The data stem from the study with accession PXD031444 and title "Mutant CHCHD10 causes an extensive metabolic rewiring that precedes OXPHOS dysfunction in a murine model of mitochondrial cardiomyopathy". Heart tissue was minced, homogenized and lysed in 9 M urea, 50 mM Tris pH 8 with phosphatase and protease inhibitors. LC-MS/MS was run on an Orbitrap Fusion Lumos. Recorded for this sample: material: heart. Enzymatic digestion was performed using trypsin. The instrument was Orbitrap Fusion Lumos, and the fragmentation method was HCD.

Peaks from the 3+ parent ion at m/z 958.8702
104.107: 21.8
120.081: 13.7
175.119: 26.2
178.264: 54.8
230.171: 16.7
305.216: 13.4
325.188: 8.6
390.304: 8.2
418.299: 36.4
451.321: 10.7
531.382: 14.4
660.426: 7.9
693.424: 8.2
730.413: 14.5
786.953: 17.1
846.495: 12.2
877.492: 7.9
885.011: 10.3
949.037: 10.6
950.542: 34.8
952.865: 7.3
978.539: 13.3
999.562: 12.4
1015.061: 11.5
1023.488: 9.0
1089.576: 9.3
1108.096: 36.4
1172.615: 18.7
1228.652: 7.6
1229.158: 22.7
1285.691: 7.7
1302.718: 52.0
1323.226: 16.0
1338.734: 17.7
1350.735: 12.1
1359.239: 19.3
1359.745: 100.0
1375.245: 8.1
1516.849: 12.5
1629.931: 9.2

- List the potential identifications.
  1. (+304.21)-LLEGEENRITIPVQTFSNLQIR, probability 99%

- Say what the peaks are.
  imm F	120.08
y(1)	175.12
intact tag	305.22
int(PVQ)	325.19
a(1)	390.30
b(1)	418.30
b(2)	531.38
b(3)	660.43
b(11)(2+)	786.95
b(5)	846.50
y(7)	877.49
b(13)(2+)	885.01
b(14)(2+)	949.04
y(16)(2+)	950.54
p-H2O(3+)	952.87
y(8)	978.54
b(15)(2+)	999.56
y(17)(2+)	1015.06
b(7)	1089.58
y(19)(2+)	1108.10
y(20)(2+)	1172.62
b(8)-NH3	1228.65
y(21)(2+)	1229.16
y(11)-NH3	1285.69
y(11)	1302.72
y(13)	1516.85
y(14)	1629.93